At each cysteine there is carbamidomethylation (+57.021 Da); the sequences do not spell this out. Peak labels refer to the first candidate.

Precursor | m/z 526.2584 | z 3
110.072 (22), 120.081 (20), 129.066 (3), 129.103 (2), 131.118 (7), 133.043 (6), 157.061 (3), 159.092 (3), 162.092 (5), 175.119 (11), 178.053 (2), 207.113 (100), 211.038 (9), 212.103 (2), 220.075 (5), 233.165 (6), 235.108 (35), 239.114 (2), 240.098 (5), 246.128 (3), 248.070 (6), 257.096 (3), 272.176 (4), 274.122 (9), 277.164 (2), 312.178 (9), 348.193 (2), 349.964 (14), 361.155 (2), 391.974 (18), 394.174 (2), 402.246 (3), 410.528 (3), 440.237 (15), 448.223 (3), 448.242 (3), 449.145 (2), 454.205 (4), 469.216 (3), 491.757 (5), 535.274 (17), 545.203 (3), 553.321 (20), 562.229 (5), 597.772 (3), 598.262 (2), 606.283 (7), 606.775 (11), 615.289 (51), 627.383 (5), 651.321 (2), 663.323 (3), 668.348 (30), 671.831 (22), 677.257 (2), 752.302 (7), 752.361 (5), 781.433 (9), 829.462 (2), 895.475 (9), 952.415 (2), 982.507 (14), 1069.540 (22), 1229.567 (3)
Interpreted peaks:
ion	m/z
a2	207.113
y10++	615.289
b2	235.108
y5	668.348
imm H	110.072
y11++	671.831
y9	1069.540
y4	553.321
imm F	120.081
y9++	535.274
y3	440.237
y8	982.507
y10-NH3++	606.775
y1	175.119
y2	312.178
y6	781.433
internal IC	274.122
y7	895.475
y10-H2O++	606.283
imm C(cam)	133.043
internal CS	248.070
y8++	491.757
internal CS-CO	220.075
y11-NH3++	663.323
internal IC-CO	246.128
y11+++	448.223
y7++	448.242
y10	1229.567
y10+++	410.528
internal CSSN	449.145
y4++	277.164
b3	348.193
y5-NH3	651.321
internal ICS	361.155
Suggested sequence: SFICSSNLDIQHR
Probability correct: 99%
Modified residues: only the fixed ones
Molecular formula: C66H105N21O22S
Calculated mass: 1575.7464 Da
Bonds covered: 11 of 12
Protein match: Zinc finger protein 112 (ZNF112, Q9UJU3)

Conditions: The analysed material came from Homo sapiens. Recorded for this sample: strain: U2OS; material: cells; method: Q Exactive HF; fraction: F4. Digestion protease: trypsin. Tandem mass spectra were obtained by HCD.